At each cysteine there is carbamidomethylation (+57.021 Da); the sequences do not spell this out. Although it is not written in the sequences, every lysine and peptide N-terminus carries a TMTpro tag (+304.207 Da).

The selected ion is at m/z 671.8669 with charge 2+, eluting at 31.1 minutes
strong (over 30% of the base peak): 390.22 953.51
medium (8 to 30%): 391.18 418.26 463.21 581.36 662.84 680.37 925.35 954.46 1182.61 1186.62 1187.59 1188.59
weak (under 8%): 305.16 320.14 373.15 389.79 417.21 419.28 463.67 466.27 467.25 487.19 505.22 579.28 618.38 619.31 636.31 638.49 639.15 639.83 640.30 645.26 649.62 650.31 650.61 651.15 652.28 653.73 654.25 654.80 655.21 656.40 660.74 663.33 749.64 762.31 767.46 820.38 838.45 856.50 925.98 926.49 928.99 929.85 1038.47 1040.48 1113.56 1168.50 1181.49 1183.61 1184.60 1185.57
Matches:
1) IYVSAN(deam)SGAR (99%)
Mods: deamidation on N6; Calculated monoisotopic mass: 1341.7213 Da; Error: -1.5 ppm; Intensity explained: 66%; Protein's organism: Homo sapiens; Order taken from the database: G8-A9
Peak assignments: 390.22 (y4) | 505.22 (y5) | 762.31 (y8) | 925.35 (y9) | 463.21 (y9^2) | 418.26 (b1) | 581.36 (b2) | 680.37 (b3) | 767.46 (b4) | 838.45 (b5) | 953.51 (b6) | 1040.48 (b7) | 1168.50 (b9) | 487.19 (y5-H2O) | 645.26 (y7-H2O) | 820.38 (b5-H2O) | 662.84 (p-H2O^2) | 391.18 (y4+i) | 419.28 (b1+i) | 954.46 (b6+i)

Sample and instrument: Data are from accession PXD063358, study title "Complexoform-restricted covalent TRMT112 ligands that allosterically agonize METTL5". Sample from Homo sapiens. Sample conditions: strain: Ramos; material: cells; extract: streptavidin enrichment of probe-labelled proteins (protein-directed ABPP); method: TMT multiplex, MS3, Orbitrap; multiplexed conditions: DMSO or competitors FWG-1A, FWG-1B, FWG-2A, FWG-2B (50 µM, 3 h) followed by alkyne probes FWG-3A, FWG-3B, FWG-4A, FWG-4B (10 µM, 1 h); fraction: 08. Cleaved with trypsin. Which fragmentation method? CID. Fragment tolerance: 0.5 m/z.